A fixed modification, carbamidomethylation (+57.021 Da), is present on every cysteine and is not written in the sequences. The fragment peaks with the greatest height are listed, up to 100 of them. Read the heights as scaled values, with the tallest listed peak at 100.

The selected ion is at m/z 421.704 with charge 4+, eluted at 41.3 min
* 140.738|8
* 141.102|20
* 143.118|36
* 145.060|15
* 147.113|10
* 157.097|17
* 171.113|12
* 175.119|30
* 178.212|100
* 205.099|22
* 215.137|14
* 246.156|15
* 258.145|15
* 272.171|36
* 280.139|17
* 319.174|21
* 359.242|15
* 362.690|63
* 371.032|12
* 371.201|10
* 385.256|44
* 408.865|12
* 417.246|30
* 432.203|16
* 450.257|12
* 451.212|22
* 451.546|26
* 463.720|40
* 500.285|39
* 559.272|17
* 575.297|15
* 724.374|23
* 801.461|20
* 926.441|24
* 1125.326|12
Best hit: SGLEEK(+114.04)SDSHDIPR
Match confidence: 0.99
Mods: a diglycine remnant of ubiquitin on K6
Calculated mass: 1682.7860 Da
Intensity explained: 48%
Bond coverage: 9 of 13
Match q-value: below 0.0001
Organism: Homo sapiens
Explained peaks: 143.118 = GL-28 internal; 145.060 = b2; 171.113 = GL internal; 175.119 = y1; 258.145 = b3; 272.171 = y2; 319.174 = y5^2; 362.690 = y6^2; 385.256 = y3; 463.720 = y8^2; 500.285 = y4; 724.374 = y6; 926.441 = y8

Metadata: Material from Homo sapiens was analysed. Conditions of this sample: strain: HEK293T; material: cells; genotype: mysterin RING finger mutant (H4014N) overexpression; extract: K-ε-GG ubiquitin remnant peptide enrichment. enzyme=trypsin. Spectra were recorded on Orbitrap Fusion Lumos using HCD fragmentation.